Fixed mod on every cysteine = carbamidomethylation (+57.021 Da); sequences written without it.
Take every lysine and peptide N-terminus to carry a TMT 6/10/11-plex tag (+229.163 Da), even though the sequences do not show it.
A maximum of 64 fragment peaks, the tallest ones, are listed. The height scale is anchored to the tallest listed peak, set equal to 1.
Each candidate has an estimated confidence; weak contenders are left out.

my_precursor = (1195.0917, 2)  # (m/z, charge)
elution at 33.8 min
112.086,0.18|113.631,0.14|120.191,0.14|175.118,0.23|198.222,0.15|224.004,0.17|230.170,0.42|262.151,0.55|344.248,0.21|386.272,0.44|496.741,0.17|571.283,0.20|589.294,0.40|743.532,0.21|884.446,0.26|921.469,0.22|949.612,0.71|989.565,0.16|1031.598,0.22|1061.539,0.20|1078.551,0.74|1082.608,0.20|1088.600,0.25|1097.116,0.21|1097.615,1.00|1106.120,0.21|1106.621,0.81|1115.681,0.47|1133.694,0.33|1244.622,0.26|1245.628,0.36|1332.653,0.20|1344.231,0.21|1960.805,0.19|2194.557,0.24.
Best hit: RKHS(ph)PS(ph)PPPPTPTESR (good, 95%)
Monoisotopic mass: 2388.1758 Da | Bonds covered: 7 of 15 | Protein: SWI/SNF complex subunit SMARCC1 (SMARCC1, Q92922) | Location: 325-340 | Order not fixed by the main ion series: H3-S6, P9-T11, P12-E14
Ion assignments: 112.086 [Imm-R-NH3], 175.118 [y1+], 230.170 [whole tag], 262.151 [y2+], 386.272 [b1+], 571.283 [y5-H2O+], 589.294 [y5+], 743.532 [b2+], 884.446 [y8+], 949.612 [b4-H3PO4+], 1078.551 [y10+], 1244.622 [y12-H3PO4+], 1245.628 [y12-H3PO4+ M+1]

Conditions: The sample analysed here came from Homo sapiens. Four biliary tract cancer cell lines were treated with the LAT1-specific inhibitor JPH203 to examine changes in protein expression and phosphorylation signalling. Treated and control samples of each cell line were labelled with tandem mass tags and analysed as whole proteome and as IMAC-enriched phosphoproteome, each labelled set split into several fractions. Experimental condition: strain: KKU-213; material: biliary tract cancer cells; extract: IMAC phosphopeptide enrichment. The digest was prepared with trypsin. Note that the instrument was Q Exactive.